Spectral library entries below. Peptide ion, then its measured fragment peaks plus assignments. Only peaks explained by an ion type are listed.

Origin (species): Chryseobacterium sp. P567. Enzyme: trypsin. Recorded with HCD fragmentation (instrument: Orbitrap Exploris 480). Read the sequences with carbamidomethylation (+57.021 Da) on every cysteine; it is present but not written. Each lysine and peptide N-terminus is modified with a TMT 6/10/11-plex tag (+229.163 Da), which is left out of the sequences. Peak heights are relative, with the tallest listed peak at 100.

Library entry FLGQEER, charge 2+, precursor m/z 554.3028
112.087 [13] "imm(R-NH3)", 120.080 [12] "imm(F)", 157.107 [4] "y_1-H2O", 158.092 [15] "y_1-NH3", 175.119 [76] "y_1", 230.170 [100] "whole tag", 287.134 [9] "y_2-NH3", 304.161 [72] "y_2", 349.244 [16] "a_1", 377.238 [38] "b_1",
415.193 [4] "y_3-H2O", 462.326 [4] "a_2", 490.322 [28] "b_2", 545.299 [4] "parent-H2O 2+", 545.793 [5] "parent-NH3 2+", 547.345 [32] "b_3", 601.259 [4] "y_5-NH3", 618.284 [17] "y_5", 647.405 [15] "a_4", 675.402 [45] "b_4",
731.367 [36] "y_6", 776.446 [19] "a_5", 804.443 [54] "b_5", 905.489 [10] "a_6", 933.486 [19] "b_6"
Confidence in the match: very likely, 95%

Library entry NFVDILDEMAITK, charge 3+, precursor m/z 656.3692
120.081 [14] "imm(F)", 157.133 [5] "internal-AI-CO", 185.128 [1] "internal-AI", 201.124 [6] "internal-DI-CO", 215.102 [2] "internal-VD", 215.139 [2] "internal-IT", 217.082 [2] "internal-DE-CO", 229.118 [17] "internal-DI", 230.170 [20] "whole tag", 233.095 [2] "internal-EM-CO",
245.077 [22] "internal-DE", 261.091 [2] "internal-EM", 342.202 [7] "internal-DIL", 344.213 [5] "b_1", 358.161 [8] "internal-LDE", 376.118 [3] "internal-DEM", 376.276 [51] "y_1", 457.229 [3] "internal-DILD", 459.313 [3] "y_2-H2O", 463.285 [2] "a_2",
477.323 [90] "y_2", 491.280 [10] "b_2", 562.354 [2] "a_3", 572.397 [2] "y_3-H2O", 590.349 [15] "b_3", 590.408 [48] "y_3", 643.435 [2] "y_4-H2O", 661.445 [40] "y_4", 705.376 [100] "b_4", 790.466 [2] "a_5",
792.483 [8] "y_5", 818.459 [64] "b_5", 931.543 [20] "b_6", 1036.559 [4] "y_7", 1046.570 [27] "b_7", 1147.619 [3] "a_8", 1175.614 [29] "b_8"
Confidence in the match: near certain, 99%